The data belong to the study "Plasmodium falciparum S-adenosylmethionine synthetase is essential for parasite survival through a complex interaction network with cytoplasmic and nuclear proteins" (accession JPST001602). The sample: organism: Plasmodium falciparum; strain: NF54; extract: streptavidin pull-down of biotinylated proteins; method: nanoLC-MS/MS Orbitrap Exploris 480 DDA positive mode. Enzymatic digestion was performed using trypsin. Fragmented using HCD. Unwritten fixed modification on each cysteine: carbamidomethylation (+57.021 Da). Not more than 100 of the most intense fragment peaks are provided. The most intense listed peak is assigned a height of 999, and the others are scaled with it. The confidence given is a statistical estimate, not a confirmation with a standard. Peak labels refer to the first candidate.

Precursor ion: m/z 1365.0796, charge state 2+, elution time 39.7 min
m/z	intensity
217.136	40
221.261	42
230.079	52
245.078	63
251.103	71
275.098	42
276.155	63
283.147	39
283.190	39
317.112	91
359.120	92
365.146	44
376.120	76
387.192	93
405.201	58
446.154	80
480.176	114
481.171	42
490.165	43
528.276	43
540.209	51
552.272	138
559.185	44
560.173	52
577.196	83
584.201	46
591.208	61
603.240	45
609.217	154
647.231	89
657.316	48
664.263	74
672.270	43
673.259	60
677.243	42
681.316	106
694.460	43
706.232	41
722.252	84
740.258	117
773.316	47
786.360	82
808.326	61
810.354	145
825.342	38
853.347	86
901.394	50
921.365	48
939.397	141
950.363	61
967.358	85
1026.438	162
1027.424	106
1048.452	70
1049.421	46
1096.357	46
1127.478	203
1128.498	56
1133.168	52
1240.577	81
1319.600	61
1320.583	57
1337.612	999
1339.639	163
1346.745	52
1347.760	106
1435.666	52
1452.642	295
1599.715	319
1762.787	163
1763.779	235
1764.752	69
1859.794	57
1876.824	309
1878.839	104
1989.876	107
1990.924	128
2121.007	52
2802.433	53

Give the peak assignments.
276.16 -> y2 +EK, 405.20 -> y3 +E, 552.27 -> y4 +F, 681.32 -> y5 +E, 810.35 -> y6 +E, 939.40 -> y7 +E, 1026.44 -> y8 +S, 1127.48 -> y9 +T, 1240.58 -> y10 +L, 1337.61 -> y11 +P, 1452.64 -> y12 +D, 1599.72 -> y13 +F, 1762.79 -> y14 +Y, 1876.82 -> y15 +N, 1989.88 -> y16 +I, 251.10 -> b2 +YS, 365.15 -> b3 +N, 480.18 -> b4 +D, 609.22 -> b5 +E, 740.26 -> b6 +M, 853.35 -> b7 +I, 387.19 -> y3-H2O, 1319.60 -> y11-H2O, 1320.58 -> y11-NH3, 1859.79 -> y15-NH3, 591.21 -> b5-H2O, 722.25 -> b6-H2O, 950.36 -> b8-NH3, 230.08 -> internal ND, 245.08 -> internal DE, 317.11 -> internal SND, 359.12 -> internal NDE, 376.12 -> internal DEM, 446.15 -> internal SNDE, 490.17 -> internal NDEM, 540.21 -> internal NYFD, 657.32 -> internal PLTSEE, 1763.78 -> y14 isotope

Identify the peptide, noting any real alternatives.
YSNDEMINYFDPLTSEEEFEEK
Probability correct: 99%

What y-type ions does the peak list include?
y2, y3, y4, y5, y6, y7, y8, y9, y10, y11, y12, y13, y14, y15 and y16.

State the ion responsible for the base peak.
m/z 1337.612 is assigned as y11, that is, the last 11 residues (PLTSEEEFEEK), charge 1+.